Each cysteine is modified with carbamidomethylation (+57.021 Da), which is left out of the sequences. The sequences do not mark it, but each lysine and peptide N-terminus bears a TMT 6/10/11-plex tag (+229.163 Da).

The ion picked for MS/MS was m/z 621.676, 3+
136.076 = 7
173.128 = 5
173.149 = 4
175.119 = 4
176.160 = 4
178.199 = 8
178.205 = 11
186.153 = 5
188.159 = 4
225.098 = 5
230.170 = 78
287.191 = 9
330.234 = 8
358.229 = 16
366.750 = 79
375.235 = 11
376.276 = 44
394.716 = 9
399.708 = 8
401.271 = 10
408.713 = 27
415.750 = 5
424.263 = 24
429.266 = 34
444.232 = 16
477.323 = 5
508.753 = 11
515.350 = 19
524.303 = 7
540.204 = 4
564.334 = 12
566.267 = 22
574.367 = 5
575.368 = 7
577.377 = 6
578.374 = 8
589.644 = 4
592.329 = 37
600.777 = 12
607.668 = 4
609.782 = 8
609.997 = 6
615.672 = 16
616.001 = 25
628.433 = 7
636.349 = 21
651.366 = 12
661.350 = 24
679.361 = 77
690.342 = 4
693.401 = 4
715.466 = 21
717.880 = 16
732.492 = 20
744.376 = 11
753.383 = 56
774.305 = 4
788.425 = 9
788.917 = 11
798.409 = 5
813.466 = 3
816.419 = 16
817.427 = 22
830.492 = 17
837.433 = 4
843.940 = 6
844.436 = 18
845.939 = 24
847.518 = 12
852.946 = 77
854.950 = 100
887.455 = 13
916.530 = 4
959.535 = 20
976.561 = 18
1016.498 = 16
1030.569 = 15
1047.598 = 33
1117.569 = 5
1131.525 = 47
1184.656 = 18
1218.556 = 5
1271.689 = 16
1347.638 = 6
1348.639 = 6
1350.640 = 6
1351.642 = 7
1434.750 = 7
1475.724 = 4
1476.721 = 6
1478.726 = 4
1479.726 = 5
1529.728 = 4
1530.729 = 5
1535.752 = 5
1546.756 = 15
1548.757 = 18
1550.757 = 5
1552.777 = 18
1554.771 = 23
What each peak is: 366.750 = y4^2+; 230.170 = tag ion; 679.361 = b5; 1131.525 = b9; 376.276 = y1; 592.329 = b4; 429.266 = b3; 1047.598 = y7; 408.713 = b6^2+; 616.001 = parent-NH3^3+; 424.263 = y5^2+; 661.350 = b5-H2O; 566.267 = b9^2+; 636.349 = y9^2+; 715.466 = y4-NH3; 959.535 = y6-NH3; 732.492 = y4; 515.350 = y2-NH3; 976.561 = y6; 1184.656 = y8; 830.492 = y5-NH3; 717.880 = y10^2+; 816.419 = b6; 444.232 = b7^2+; 1271.689 = y9; 615.672 = parent-H2O^3+; 1016.498 = b8; 358.229 = b2; 1030.569 = y7-NH3; 887.455 = b7; 847.518 = y5; 651.366 = a5; 600.777 = b10-H2O^2+; 564.334 = a4; 508.753 = b8^2+; 788.917 = y12^2+; 744.376 = b12^2+; 401.271 = a3; 287.191 = b1; 788.425 = a6; 399.708 = b6-H2O^2+; 609.782 = b10^2+; 330.234 = a2; 1434.750 = y10; 524.303 = y7^2+; 136.076 = imm Y; 628.433 = y3-NH3; 798.409 = b6-H2O; 225.098 = int SH; 415.750 = y5-NH3^2+; 1218.556 = b10
Peptide call: GAAYSHAEDSIRK (99%)
Chemical formula: C75[13C]8H133N21[15N]2O25 | Monoisotopic mass: 1862.0052 Da | Bond coverage: 11 of 12 | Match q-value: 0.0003 | Residues whose order the peaks leave open: I11-R12

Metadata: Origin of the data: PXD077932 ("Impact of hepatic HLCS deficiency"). Sample from Mus musculus. The sample: run type: fraction series; material: liver; genotype: Hlcs floxed; time: 24 h fasted; tmt mix: eGFP-injected control and iCre-injected Hlcs liver knockout; fraction: 14. enzyme=trypsin. Recorded with HCD fragmentation (instrument: Orbitrap Fusion Lumos).